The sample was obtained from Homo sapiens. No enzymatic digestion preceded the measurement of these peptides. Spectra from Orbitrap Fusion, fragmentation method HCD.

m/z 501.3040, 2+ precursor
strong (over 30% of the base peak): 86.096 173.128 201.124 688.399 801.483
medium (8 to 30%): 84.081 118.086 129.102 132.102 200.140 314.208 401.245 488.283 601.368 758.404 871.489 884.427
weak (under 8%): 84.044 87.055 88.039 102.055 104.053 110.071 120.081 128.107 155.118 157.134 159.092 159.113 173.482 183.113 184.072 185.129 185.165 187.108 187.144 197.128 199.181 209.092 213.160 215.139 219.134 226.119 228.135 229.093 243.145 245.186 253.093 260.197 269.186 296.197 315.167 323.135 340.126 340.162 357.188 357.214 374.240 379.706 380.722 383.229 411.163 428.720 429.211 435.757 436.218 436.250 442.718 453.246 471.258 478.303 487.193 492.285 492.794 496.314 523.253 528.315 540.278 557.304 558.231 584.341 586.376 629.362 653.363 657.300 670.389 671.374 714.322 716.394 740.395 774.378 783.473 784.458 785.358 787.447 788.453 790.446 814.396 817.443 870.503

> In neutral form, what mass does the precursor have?
Subtract 1.00728 from the m/z and multiply the result by 2: 1000.593 Da.

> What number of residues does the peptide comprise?
The peptide has 9 residues.

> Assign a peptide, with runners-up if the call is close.
SLISINNKL
Chance of being right: 99%

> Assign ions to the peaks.
immonium K-NH3	84.081
immonium L/I	86.096
immonium N	87.055
y1	132.102
a2	173.128
b2-H2O	183.113
internal IN-CO	200.140
b2	201.124
internal IN	228.135
internal NN	229.093
internal NK	243.145
y2	260.197
b3-H2O	296.197
b3	314.208
internal SIN	315.167
internal NNK	357.188
y3-NH3	357.214
y3	374.240
b4-H2O	383.229
internal SINN	429.211
b8 2+	435.757
y4-NH3	471.258
y4	488.283
precursor-NH3 2+	492.794
b5-H2O	496.314
y5-NH3	584.341
y5	601.368
y6-H2O	670.389
y6-NH3	671.374
y6	688.399
y7-H2O	783.473
y7-NH3	784.458
y7	801.483
b8	870.503
Looks chimeric with: KVNSVTELL (2+, m/z 501.80): y2 245.186, b5 528.315, b6 629.362, b7 758.404, b8 871.489